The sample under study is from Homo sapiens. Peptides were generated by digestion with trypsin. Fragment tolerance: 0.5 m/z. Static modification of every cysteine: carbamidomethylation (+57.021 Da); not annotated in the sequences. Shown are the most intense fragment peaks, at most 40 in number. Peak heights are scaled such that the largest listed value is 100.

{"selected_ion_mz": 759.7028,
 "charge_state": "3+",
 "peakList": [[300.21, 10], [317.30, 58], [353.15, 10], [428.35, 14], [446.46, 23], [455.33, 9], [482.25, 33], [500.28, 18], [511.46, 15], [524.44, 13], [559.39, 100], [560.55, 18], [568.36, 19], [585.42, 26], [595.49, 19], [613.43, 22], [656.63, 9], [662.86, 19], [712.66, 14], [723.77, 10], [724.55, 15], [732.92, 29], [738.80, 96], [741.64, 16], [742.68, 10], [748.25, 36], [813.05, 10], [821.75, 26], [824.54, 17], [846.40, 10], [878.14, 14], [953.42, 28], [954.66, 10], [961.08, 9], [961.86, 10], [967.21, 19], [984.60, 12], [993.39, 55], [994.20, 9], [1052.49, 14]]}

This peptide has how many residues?
Peptide length = 19 residues.

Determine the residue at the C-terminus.
It is arginine (R).

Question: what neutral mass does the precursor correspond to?
Subtract 1.00728 from the m/z and multiply the result by 3: 2276.087 Da.

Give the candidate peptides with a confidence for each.
  YETELAM(ox)RQSVENDIHGLR (secure, 99%)

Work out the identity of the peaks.
482.25 y4, 524.44 y13 3+, 595.49 y5, 613.43 b10 2+, 662.86 b11 2+, 712.66 y12 2+, 821.75 y14 2+, 824.54 y7, 878.14 y15 2+, 953.42 y8, 967.21 b16 2+, 993.39 y17 2+, 1052.49 y9

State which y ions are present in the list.
y4, y5, y7, y8, y9, y12, y13, y14, y15 and y17.

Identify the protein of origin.
Keratin, type I cytoskeletal 18 (KRT18, P05783), residues 168 to 186.